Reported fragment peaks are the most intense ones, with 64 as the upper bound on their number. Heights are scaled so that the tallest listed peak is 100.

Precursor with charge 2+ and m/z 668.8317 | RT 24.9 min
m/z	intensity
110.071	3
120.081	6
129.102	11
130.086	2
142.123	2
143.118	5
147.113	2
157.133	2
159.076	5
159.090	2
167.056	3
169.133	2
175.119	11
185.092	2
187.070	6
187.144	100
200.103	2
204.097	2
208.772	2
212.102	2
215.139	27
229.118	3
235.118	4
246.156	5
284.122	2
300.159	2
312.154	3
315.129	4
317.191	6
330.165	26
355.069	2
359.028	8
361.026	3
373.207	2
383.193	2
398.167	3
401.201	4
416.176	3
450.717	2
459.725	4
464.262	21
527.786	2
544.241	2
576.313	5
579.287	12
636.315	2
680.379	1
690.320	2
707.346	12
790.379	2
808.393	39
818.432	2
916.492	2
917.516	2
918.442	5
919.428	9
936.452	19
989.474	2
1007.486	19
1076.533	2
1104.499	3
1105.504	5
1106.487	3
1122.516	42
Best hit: TLDAQTQDFAAR (0.99)
Modifications: none | Calculated mass: 1335.6419 Da | Mass error: +5.2 ppm | Matched intensity: 82% | Bonds covered: 10 of 11
Annotation: 120.081: imm(F), 159.076: int. DA-CO, 175.119: y1, 187.070: int. DA, 187.144: a2, 200.103: int. AQ, 215.139: b2, 229.118: int. LD, 246.156: y2, 312.154: b3-H2O, 315.129: int. DAQ, 317.191: y3, 330.165: b3, 373.207: a4, 383.193: b4-H2O, 401.201: b4, 416.176: int. DAQT, 459.725: y8-H2O++, 464.262: y4, 579.287: y5, 690.320: y6-NH3, 707.346: y6, 790.379: y7-H2O, 808.393: y7, 918.442: y8-H2O, 919.428: y8-NH3, 936.452: y8, 989.474: y9-H2O, 1007.486: y9, 1104.499: y10-H2O, 1122.516: y10

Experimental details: Proteolysis was carried out with trypsin. Spectra from Q Exactive, fragmentation method HCD.